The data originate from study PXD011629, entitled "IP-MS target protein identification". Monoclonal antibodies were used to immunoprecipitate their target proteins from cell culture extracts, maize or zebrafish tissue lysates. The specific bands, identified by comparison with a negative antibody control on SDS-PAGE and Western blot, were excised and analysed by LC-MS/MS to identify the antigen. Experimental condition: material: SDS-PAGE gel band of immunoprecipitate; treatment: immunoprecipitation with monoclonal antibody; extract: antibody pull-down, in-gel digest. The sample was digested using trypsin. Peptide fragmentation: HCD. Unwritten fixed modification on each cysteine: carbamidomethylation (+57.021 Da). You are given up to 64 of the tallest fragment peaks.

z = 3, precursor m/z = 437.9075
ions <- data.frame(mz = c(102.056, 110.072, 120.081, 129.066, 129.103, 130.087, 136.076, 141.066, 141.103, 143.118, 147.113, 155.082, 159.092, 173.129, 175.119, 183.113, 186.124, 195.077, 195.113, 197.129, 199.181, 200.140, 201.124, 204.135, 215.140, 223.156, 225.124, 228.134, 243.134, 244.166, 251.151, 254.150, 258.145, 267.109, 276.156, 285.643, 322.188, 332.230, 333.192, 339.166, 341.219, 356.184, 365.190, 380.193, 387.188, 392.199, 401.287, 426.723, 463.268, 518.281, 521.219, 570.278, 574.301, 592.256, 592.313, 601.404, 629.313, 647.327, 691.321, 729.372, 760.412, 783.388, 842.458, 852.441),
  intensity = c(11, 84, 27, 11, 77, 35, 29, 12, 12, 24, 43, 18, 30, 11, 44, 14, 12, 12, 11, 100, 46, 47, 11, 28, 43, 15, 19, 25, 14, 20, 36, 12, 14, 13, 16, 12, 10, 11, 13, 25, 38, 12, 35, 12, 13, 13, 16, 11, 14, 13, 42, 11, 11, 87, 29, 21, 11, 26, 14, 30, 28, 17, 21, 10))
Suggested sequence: ELNILHEMKGK
Estimated confidence: high
Alternative assignments: none in contention
Formula: C57H98N16O17S | Matched intensity: 38% | Backbone bonds with an ion: 8 of 10
Marked peaks:
| m/z | ion |
|---|---|
| 102.056 | a1 |
| 110.072 | immonium H |
| 129.103 | y1-H2O |
| 130.087 | y1-NH3 |
| 147.113 | y1 |
| 186.124 | y2-H2O |
| 204.135 | y2 |
| 215.140 | a2 |
| 225.124 | b2-H2O |
| 243.134 | b2 |
| 332.230 | y3 |
| 339.166 | b3-H2O |
| 341.219 | int(LNI) |
| 356.184 | y6-H2O 2+ |
| 365.190 | y6 2+ |
| 380.193 | int(LHE) |
| 463.268 | y4 |
| 574.301 | y5-H2O |
| 592.313 | y5 |
| 729.372 | y6 |
| 842.458 | y7 |